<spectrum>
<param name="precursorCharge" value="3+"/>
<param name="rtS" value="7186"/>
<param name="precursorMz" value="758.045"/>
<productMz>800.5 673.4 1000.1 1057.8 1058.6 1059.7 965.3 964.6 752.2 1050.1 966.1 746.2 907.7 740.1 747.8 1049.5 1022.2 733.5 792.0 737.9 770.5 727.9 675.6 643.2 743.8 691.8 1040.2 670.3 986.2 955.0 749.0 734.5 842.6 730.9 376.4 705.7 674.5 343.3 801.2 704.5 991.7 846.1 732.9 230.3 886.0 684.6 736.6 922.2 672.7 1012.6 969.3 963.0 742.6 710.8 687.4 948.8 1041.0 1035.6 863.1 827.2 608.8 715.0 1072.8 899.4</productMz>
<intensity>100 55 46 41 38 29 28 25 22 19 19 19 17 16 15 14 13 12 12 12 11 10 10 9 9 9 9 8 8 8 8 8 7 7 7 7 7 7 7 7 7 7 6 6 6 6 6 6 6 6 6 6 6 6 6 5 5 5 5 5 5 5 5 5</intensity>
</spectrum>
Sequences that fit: unassigned

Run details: The sample analysed here came from Homo sapiens. The sample was digested using trypsin. Recorded with CID fragmentation (instrument: Orbitrap Fusion Lumos). Fragment masses are of low resolution, good to about 0.5 m/z.